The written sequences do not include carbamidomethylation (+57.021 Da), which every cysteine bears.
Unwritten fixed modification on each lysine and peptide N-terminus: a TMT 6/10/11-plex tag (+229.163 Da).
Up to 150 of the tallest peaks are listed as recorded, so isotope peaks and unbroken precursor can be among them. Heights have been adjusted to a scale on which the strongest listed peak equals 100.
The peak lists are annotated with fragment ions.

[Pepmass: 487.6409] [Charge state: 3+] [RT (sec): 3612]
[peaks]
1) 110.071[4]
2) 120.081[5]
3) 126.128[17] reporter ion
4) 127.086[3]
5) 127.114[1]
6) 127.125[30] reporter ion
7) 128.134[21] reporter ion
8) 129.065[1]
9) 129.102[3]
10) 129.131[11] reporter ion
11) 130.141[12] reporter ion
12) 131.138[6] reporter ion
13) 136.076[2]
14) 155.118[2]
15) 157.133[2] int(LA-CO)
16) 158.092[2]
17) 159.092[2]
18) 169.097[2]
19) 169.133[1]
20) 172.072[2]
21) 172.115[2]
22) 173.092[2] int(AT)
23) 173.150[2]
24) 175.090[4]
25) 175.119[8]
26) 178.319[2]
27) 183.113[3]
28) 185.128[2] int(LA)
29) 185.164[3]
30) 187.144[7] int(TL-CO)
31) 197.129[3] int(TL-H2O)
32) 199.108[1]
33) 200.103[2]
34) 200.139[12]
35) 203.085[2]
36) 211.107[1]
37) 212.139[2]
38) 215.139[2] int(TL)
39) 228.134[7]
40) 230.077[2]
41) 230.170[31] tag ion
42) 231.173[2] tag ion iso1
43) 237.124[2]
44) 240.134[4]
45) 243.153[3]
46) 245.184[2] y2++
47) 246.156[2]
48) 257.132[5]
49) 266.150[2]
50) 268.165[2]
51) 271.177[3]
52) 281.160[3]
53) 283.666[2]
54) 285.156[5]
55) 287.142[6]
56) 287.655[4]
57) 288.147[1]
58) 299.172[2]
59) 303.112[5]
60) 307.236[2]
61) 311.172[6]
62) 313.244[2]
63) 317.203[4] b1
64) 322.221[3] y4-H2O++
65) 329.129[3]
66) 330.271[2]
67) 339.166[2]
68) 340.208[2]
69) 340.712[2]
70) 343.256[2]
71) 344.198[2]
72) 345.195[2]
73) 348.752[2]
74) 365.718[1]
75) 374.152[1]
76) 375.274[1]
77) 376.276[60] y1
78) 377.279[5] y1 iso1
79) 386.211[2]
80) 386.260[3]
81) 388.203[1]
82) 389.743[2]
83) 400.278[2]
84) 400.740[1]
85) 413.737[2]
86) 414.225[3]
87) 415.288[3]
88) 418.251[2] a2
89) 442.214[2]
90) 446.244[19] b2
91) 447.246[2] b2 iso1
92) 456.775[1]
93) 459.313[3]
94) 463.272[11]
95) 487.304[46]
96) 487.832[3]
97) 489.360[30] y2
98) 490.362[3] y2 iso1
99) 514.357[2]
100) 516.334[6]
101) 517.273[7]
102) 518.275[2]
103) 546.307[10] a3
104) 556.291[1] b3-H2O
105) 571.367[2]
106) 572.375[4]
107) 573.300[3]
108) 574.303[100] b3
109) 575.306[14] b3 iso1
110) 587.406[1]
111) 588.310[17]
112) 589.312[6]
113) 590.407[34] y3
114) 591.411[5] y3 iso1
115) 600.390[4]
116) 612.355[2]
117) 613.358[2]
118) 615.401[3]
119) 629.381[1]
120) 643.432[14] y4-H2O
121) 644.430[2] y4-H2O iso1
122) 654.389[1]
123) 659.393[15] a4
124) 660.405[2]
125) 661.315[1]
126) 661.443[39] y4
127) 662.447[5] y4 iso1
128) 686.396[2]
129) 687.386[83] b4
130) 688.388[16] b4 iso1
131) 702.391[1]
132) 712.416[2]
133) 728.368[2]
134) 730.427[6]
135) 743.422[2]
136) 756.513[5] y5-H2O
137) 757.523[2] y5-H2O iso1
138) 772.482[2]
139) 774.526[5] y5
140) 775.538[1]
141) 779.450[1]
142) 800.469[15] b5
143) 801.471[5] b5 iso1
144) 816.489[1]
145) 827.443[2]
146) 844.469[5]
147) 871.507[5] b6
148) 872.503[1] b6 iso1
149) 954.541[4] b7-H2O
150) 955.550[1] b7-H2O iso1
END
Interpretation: SEQILATLK [0.99]
Modifications: only the fixed ones; Matched intensity: 65%; Bonds covered: 8 of 8; Protein's organism: Homo sapiens; Termini: one end was not made by the enzyme; Order not shown by the fragments: none

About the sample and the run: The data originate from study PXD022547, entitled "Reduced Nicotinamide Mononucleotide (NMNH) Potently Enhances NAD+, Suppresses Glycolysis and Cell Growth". Taxon: Homo sapiens. Conditions of this sample: material: cultured cells. Protein cleavage by trypsin. The measurements used Orbitrap Fusion Lumos as the mass spectrometer and HCD for fragmentation.